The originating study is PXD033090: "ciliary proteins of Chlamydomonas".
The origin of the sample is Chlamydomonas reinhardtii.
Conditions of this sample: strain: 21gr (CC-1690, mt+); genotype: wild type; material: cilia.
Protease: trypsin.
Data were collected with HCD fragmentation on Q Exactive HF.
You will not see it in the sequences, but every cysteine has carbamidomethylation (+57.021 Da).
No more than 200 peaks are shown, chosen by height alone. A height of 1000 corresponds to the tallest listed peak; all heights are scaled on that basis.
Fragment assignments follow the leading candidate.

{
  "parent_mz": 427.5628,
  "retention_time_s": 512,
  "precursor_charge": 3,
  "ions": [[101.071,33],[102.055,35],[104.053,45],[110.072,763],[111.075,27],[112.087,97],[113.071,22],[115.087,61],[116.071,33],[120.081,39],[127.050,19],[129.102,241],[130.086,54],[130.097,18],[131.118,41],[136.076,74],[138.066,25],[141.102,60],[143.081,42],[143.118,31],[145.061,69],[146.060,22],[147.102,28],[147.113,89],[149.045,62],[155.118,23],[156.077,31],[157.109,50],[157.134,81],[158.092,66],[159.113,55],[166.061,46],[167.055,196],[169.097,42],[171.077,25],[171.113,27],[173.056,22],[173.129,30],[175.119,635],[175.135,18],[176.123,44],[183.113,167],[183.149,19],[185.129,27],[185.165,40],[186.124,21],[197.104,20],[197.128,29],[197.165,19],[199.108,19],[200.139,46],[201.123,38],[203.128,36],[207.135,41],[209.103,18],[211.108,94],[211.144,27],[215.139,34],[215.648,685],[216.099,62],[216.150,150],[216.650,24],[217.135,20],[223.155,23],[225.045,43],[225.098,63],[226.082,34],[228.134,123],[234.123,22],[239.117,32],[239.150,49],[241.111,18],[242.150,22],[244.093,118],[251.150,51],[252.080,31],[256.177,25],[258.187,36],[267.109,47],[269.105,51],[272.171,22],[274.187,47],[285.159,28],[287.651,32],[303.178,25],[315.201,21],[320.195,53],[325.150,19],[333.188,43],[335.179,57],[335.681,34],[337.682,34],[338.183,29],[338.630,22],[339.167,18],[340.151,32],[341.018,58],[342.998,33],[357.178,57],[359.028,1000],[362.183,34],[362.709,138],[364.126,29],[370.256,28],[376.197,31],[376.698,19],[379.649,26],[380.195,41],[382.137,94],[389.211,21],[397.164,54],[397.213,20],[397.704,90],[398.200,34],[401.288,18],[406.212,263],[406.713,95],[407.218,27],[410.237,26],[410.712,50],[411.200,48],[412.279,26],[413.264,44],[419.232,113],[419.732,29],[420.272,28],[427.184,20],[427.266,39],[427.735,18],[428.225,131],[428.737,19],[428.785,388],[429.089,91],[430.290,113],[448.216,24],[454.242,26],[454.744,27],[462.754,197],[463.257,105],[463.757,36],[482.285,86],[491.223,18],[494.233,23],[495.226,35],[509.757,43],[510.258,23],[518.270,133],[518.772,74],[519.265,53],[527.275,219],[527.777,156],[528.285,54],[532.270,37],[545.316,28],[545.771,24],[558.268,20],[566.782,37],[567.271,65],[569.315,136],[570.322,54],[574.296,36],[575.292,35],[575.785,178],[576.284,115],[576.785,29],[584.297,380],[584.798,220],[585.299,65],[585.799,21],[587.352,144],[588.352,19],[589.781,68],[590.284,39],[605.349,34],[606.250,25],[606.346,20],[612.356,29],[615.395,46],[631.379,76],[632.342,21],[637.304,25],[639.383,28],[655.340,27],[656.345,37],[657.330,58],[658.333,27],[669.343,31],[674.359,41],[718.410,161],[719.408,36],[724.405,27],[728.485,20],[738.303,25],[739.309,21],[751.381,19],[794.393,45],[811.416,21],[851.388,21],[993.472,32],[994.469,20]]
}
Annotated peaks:
110.07 → H immonium
215.65 → y(3)^2+
175.12 → y(1)
584.30 → y(9)^2+
406.21 → y(6)^2+
584.80 → y(9)^2+ isotope
527.28 → y(8)^2+
462.75 → y(7)^2+
575.79 → y(9)-NH3^2+
527.78 → y(8)^2+ isotope
216.15 → y(3)^2+ isotope
518.27 → y(8)-H2O^2+
228.13 → b(2)
244.09 → internal NE
576.28 → y(9)-NH3^2+ isotope
430.29 → y(3)
463.26 → y(7)^2+ isotope
112.09 → R-NH3 immonium
406.71 → y(6)^2+ isotope
211.11 → b(2)-NH3
382.14 → internal HED
518.77 → y(8)-H2O^2+ isotope
158.09 → y(1)-NH3
585.30 → y(9)^2+ 2nd isotope
216.10 → internal NE-CO
657.33 → y(5)-NH3
357.18 → b(3)
251.15 → internal LH
157.11 → y(1)-H2O
267.11 → internal HE
200.14 → a(2)
794.39 → y(6)-NH3
413.26 → y(3)-NH3
176.12 → y(1) isotope
380.20 → internal ELH
674.36 → y(5)
207.14 → y(3)-NH3^2+
656.35 → y(5)-H2O
463.76 → y(7)^2+ 2nd isotope
102.06 → E immonium
337.68 → y(5)^2+
226.08 → internal NE-H2O
362.18 → internal ELH-H2O
340.15 → b(3)-NH3
338.18 → y(5)^2+ isotope
364.13 → internal HED-H2O
576.79 → y(9)-NH3^2+ 2nd isotope
545.32 → y(4)
454.74 → y(7)-NH3^2+ isotope
407.22 → y(6)^2+ 2nd isotope
111.08 → H immonium isotope
658.33 → y(5)-NH3 isotope
412.28 → y(3)-H2O
454.24 → y(7)-NH3^2+
256.18 → internal VR
216.65 → y(3)^2+ 2nd isotope
494.23 → internal NELH
223.16 → internal LH-CO
851.39 → b(7)
585.80 → y(9)^2+ 3rd isotope
811.42 → y(6)
339.17 → b(3)-H2O
Suggested sequence: LNELHEDVRR
Estimated confidence: firm
PTMs: none; Molecular formula: C53H89N19O18; Theoretical neutral mass: 1279.6633 Da; Error: +2.6 ppm; Share of listed intensity explained: 47%; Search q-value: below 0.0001; Precursor neutral mass: 1279.667 Da; Order taken from the database: V8-R9